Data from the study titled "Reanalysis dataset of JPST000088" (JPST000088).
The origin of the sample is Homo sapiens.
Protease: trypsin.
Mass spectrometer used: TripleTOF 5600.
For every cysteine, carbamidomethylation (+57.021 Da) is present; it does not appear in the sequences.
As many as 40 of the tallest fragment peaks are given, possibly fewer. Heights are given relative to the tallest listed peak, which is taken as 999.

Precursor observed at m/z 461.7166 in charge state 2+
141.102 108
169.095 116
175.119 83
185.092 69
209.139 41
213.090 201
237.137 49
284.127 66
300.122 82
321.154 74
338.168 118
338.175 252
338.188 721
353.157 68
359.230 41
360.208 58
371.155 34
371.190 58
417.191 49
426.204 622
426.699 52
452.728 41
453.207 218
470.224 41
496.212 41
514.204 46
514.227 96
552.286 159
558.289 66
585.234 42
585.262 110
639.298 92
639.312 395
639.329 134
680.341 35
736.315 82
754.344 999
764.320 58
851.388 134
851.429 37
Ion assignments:
ion	m/z
y1	175.12
y2	338.19
y3	453.21
y4	552.29
y5	639.31
y6	754.34
y7	851.39
y7^2	426.20
b2	169.10
b3	284.13
b4	371.16
b5	470.22
b6	585.26
y2-NH3	321.15
y6-H2O	736.32
y7-H2O^2	417.19
a2	141.10
int(PD-CO)	185.09
int(PD)	213.09
int(PDS)	300.12
Candidate sequences:
1. APDSVDYR (very high, 99%)
Mods: none
Elemental formula: C39H59N11O15
Mass error: -0.6 ppm
Explained intensity: 75%
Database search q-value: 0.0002
Organism: Homo sapiens